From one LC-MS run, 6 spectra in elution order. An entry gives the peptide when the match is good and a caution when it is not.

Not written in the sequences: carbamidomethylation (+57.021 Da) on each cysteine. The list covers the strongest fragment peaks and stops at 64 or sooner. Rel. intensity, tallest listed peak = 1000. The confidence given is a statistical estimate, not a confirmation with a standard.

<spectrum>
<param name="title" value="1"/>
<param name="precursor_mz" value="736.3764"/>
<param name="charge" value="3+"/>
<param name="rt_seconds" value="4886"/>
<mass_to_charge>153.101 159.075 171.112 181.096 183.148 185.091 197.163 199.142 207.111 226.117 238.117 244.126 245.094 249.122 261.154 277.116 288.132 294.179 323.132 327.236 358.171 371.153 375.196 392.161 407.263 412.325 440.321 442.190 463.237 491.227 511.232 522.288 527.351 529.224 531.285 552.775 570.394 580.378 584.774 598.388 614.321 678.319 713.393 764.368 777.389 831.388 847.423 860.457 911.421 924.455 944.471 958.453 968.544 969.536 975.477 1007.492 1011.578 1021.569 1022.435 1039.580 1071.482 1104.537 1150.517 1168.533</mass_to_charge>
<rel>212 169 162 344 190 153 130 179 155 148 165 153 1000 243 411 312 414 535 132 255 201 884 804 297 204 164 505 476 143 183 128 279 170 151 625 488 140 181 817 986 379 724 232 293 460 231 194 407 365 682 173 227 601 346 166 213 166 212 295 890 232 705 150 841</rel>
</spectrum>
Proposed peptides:
* KVVISAPSADAPM[+15.9949]FVM[+15.9949]GVNNK, 0.99
Peaks accounted for:
mz,ion
159.075,int. SA
185.091,int. PS
199.142,int. VV
244.126,y(2)-NH3
245.094,int. PM[+15.9949]
261.154,y(2)
327.236,b(3)
358.171,y(3)-NH3
371.153,int. PSAD
375.196,y(3)
392.161,int. PM[+15.9949]F
412.325,a(4)
440.321,b(4)
442.190,int. PSADA
491.227,int. PM[+15.9949]FV
527.351,b(5)
531.285,y(5)
552.775,y(10)-CH4SO++
570.394,a(6)
580.378,b(6)-H2O
584.774,y(10)++
598.388,b(6)
614.321,y(6)-CH4SO
678.319,y(6)
713.393,y(7)-CH4SO
777.389,y(7)
860.457,y(8)-CH4SO
924.455,y(8)
1007.492,y(9)-CH4SO
1011.578,a(11)
1021.569,b(11)-H2O
1039.580,b(11)
1071.482,y(9)
1104.537,y(10)-CH4SO
1168.533,y(10)

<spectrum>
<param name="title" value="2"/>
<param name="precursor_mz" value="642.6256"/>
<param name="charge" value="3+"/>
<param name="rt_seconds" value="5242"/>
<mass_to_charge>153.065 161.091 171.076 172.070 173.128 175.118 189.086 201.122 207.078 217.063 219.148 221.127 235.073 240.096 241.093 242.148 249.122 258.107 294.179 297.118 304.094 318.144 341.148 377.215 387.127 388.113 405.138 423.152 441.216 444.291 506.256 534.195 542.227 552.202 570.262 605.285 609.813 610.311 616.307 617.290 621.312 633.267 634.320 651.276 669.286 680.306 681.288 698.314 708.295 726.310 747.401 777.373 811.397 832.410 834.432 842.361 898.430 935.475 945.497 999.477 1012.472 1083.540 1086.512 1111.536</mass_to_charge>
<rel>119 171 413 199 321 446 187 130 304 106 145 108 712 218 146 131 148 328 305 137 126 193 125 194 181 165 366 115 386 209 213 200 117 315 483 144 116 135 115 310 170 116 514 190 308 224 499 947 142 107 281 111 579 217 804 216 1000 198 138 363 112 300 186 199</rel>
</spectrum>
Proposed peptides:
* M[+15.9949]SSTFVGNSTSIQEM[+15.9949]FK, 0.99
Peaks accounted for:
mz,ion
161.091,int. ST-CO
171.076,b(2)-CH4SO
172.070,int. GN
173.128,int. SI-CO
189.086,int. ST
201.122,int. SI
207.078,a(2)
217.063,b(2)-H2O
221.127,int. TF-CO
235.073,b(2)
242.148,int. IQ
249.122,int. TF
258.107,b(3)-CH4SO
294.179,y(2)
304.094,b(3)-H2O
341.148,y(5)-NH3++
377.215,y(3)-CH4SO
405.138,b(4)-H2O
423.152,b(4)
441.216,y(3)
506.256,y(4)-CH4SO
634.320,y(5)-CH4SO
651.276,b(6)-H2O
669.286,b(6)
680.306,y(5)-H2O
681.288,y(5)-NH3
698.314,y(5)
708.295,b(7)-H2O
726.310,b(7)
747.401,y(6)-CH4SO
811.397,y(6)
834.432,y(7)-CH4SO
898.430,y(7)
935.475,y(8)-CH4SO
999.477,y(8)
1086.512,y(9)

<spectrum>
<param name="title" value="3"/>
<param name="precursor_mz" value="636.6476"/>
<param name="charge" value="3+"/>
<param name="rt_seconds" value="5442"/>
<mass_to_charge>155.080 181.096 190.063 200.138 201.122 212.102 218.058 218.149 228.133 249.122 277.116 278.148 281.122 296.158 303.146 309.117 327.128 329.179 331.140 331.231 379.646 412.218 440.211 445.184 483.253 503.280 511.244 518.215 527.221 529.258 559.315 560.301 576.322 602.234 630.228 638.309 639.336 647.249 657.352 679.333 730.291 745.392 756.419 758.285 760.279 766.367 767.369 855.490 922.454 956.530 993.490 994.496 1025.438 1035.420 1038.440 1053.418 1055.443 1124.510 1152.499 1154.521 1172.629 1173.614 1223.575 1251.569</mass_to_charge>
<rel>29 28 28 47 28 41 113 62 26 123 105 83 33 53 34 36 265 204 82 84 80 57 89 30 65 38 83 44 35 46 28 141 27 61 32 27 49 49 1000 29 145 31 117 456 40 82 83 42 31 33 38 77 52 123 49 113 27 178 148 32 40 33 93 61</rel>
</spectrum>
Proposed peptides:
* CGINYQAPTFVPGGDLAK, 0.99
Peaks accounted for:
mz,ion
155.080,int. PG
190.063,a(2)
200.138,y(2)-H2O
201.122,y(2)-NH3
212.102,int. PGG
218.058,b(2)
218.149,y(2)
228.133,int. IN
249.122,int. TF
303.146,a(3)
327.128,int. PGGD
329.179,y(7)++
331.140,b(3)
331.231,y(3)
440.211,int. PGGDL
445.184,b(4)
503.280,y(5)
511.244,int. PGGDLA
560.301,y(6)
639.336,y(7)-H2O
657.352,y(7)
756.419,y(8)
1124.510,a(10)
1152.499,b(10)
1172.629,y(12)
1223.575,a(11)
1251.569,b(11)

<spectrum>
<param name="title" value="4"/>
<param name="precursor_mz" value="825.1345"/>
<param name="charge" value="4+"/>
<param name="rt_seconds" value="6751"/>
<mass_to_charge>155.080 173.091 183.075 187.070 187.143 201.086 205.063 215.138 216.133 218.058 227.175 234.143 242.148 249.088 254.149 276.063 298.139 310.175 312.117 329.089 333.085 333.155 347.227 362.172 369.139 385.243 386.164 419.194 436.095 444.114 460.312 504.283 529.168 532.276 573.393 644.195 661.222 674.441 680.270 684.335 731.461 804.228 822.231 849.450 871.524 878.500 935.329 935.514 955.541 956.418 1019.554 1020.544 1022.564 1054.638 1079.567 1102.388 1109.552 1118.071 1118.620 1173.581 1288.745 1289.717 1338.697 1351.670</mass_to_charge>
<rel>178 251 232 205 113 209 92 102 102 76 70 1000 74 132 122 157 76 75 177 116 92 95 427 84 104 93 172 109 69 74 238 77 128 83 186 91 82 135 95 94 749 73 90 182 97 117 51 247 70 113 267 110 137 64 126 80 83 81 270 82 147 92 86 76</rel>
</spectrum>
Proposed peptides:
* EAEGCDCLQGFQLTHSLGGGTGSGM[+15.9949]GTLLISK, 0.90
Peaks accounted for:
mz,ion
173.091,a(2)
183.075,b(2)-H2O
187.070,int. EG
187.143,int. LT-CO
201.086,b(2)
205.063,int. GM[+15.9949]
215.138,int. LT
216.133,y(2)-H2O
218.058,int. GC
227.175,int. LL
234.143,y(2)
242.148,int. LQ
276.063,int. CD
312.117,b(3)-H2O
333.085,int. GCD
333.155,int. QGF
347.227,y(3)
369.139,b(4)-H2O
385.243,int. GTLL
419.194,int. M[+15.9949]GTL
436.095,int. CDC
460.312,y(4)
529.168,b(5)-H2O
573.393,y(5)
644.195,b(6)-H2O
674.441,y(6)
731.461,y(7)
804.228,b(7)-H2O
822.231,b(7)
871.524,y(9)-CH4SO
878.500,y(8)
935.329,b(8)
935.514,y(9)
1022.564,y(10)
1079.567,y(11)
1102.388,b(10)-H2O
1109.552,y(23)-NH3++
1118.071,y(23)++
1173.581,y(24)-NH3++
1351.670,y(15)

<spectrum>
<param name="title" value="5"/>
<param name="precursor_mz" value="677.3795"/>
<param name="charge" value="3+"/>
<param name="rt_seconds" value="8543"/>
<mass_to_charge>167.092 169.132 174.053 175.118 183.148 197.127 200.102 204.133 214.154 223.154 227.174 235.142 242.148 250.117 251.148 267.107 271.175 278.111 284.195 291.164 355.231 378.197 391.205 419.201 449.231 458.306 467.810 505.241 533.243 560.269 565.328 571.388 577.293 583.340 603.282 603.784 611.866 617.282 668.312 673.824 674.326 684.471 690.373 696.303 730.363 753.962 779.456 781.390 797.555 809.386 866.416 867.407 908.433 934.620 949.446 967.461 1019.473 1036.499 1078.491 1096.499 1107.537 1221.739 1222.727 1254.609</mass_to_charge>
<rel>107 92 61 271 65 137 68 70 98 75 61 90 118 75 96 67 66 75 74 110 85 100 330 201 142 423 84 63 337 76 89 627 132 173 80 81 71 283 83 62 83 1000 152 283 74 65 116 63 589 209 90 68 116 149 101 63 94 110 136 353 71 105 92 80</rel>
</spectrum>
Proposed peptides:
* [-17.0265]-QLGHNYIGTEHLLLGLIR, 0.80
* [-17.0265]-QLGHNYIGTEHLLLGLLR, 0.10
* [-17.0265]-QLGHNYIGTEHILLGLLR, 0.05
Leucine and isoleucine cannot be told apart here.
Peaks accounted for, taking the likeliest candidate:
mz,ion
175.118,y(1)
197.127,a(2)
223.154,int. HL-CO
227.174,int. LL
250.117,int. NY-CO
251.148,int. HL
267.107,int. EH
271.175,y(2)-NH3
278.111,int. NY
284.195,int. LLG
391.205,a(4)
419.201,b(4)
458.306,y(4)
467.810,y(8)++
533.243,b(5)
571.388,y(5)
617.282,b(11)++
668.312,a(6)
673.824,b(12)++
674.326,b(12)++ isotope
684.471,y(6)
696.303,b(6)
730.363,b(13)++
781.390,a(7)
797.555,y(7)
809.386,b(7)
866.416,b(8)
934.620,y(8)
949.446,b(9)-H2O
967.461,b(9)
1078.491,b(10)-H2O
1096.499,b(10)

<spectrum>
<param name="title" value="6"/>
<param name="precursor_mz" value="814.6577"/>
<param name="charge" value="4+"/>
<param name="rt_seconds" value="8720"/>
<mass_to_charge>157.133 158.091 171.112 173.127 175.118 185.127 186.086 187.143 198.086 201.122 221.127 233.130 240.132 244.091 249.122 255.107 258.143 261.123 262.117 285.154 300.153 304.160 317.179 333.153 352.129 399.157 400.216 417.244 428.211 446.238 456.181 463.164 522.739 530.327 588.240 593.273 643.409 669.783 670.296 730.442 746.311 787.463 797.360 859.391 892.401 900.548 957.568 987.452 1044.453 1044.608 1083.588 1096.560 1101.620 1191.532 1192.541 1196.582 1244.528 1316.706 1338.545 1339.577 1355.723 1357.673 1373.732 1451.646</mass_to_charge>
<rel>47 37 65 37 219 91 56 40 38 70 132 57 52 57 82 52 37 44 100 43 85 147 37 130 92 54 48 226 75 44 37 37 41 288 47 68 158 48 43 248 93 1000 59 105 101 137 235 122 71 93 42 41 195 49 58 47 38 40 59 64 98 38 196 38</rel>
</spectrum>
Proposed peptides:
* LVDNCTGLQGFM[+15.9949]VFNAVGGGTGSGLGSLLLER, 0.85
Peaks accounted for:
mz,ion
158.091,y(1)-NH3
171.112,int. GL
173.127,int. SL-CO
175.118,y(1)
186.086,int. QG
201.122,int. SL
240.132,int. SGL-H2O
258.143,int. SGL
262.117,int. FN
285.154,int. NAV
304.160,y(2)
333.153,int. QGF
352.129,int. GFM[+15.9949]
400.216,y(3)-NH3
417.244,y(3)
446.238,int. LQGF
530.327,y(4)
643.409,y(5)
730.442,y(6)
787.463,y(7)
900.548,y(8)
957.568,y(9)
1044.608,y(10)
1101.620,y(11)
1316.706,y(14)
1355.723,y(15)-H2O
1373.732,y(15)
1451.646,b(13)

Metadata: The sample was digested using trypsin. Data acquired on Q Exactive.